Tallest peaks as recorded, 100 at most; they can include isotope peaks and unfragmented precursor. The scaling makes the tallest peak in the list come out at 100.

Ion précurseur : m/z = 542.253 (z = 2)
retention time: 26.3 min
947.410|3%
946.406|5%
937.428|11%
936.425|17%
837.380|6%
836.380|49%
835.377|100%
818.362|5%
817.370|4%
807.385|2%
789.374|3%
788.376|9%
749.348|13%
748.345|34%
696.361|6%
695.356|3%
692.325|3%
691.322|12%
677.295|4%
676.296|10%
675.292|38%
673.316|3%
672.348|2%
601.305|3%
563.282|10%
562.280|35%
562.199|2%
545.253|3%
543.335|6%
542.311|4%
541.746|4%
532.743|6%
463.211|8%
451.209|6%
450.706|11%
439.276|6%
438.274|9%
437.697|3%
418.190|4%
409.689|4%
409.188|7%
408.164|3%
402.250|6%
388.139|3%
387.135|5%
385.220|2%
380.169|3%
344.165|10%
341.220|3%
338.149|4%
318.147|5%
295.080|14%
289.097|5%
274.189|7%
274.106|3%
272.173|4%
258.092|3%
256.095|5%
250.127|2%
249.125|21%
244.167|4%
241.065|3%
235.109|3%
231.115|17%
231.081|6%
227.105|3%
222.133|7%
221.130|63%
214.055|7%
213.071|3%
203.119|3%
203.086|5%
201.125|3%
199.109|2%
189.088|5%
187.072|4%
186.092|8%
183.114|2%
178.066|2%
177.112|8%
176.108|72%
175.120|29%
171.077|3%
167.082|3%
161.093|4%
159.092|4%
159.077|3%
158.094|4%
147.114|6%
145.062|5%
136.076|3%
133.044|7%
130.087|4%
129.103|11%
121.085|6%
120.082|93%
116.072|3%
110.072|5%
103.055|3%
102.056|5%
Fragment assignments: 175.120 -> y1 | 274.189 -> y2 | 402.250 -> y3 | 562.280 -> y4 | 691.322 -> y5 | 748.345 -> y6 | 835.377 -> y7 | 418.190 -> y7^2 | 936.425 -> y8 | 249.125 -> b2 | 158.094 -> y1-NH3 | 385.220 -> y3-NH3 | 545.253 -> y4-NH3 | 817.370 -> y7-H2O | 409.188 -> y7-H2O^2 | 231.115 -> b2-H2O | 318.147 -> b3-H2O | 221.130 -> a2 | 145.062 -> int. SG | 159.077 -> int. GQ[Deamidated]-CO | 161.093 -> int. TS-CO | 171.077 -> int. TS-H2O | 187.072 -> int. GQ[Deamidated] | 189.088 -> int. TS | 256.095 -> int. SGQ[Deamidated]-H2O | 274.106 -> int. SGQ[Deamidated] | 289.097 -> int. C[Carbamidomethyl]Q | 120.082 -> immonium F | 133.044 -> immonium C(cam) | 121.085 -> immonium F isotope | 222.133 -> a2 isotope | 250.127 -> b2 isotope | 409.689 -> y7-H2O^2 isotope | 563.282 -> y4 isotope | 692.325 -> y5 isotope | 749.348 -> y6 isotope | 836.380 -> y7 isotope | 837.380 -> y7 2nd isotope | 937.428 -> y8 isotope
First choice: FTSGQ[Deamidated]C[Carbamidomethyl]QVR 99%
Mods: deamidation on Q5 and carbamidomethylation on C6; Theoretical neutral mass: 1082.4815 Da; Matched intensity: 62%; Cleavages seen: 8 of 8; From protein: 1-acyl-sn-glycerol-3-phosphate acyltransferase alpha (AGPAT1, Q99943); Position in protein: 224-232; Taxon: Homo sapiens; Observed mass: 1082.491 Da

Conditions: The biological material was derived from Homo sapiens. Sample details: method: Q Exactive, LC-MS/MS. Protease for the digest: trypsin. Precursors were fragmented using HCD.